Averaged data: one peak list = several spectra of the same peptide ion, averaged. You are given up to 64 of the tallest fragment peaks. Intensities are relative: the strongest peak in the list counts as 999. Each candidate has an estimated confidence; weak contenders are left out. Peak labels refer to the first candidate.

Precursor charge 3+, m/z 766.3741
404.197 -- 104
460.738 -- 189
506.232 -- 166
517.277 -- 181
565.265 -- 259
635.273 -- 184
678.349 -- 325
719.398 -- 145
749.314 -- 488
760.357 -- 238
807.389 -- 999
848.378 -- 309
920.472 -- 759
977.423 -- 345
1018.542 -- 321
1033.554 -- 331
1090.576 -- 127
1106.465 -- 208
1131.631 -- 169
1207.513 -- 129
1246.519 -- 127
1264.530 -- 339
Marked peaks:
506.232 y4
635.273 y5
749.314 y6
848.378 y7
977.423 y8
1106.465 y9
1207.513 y10
1264.530 y11
565.265 b6
678.349 b7
807.389 b8
404.197 b8++
920.472 b9
460.738 b9++
1033.554 b10
517.277 b10++
1090.576 b11
1246.519 y11-H2O
760.357 p-H2O+++
Proposed peptides:
* HGLAADIELIGTEEVNEAMER | 99%
Modifications: none; Monoisotopic mass: 2296.1005 Da; Explained intensity: 90%; Cleavages seen: 12 of 20; Order taken from the database: H1-D6, A18-R21

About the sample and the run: Source organism: Zea mays. Precursors were fragmented using CID.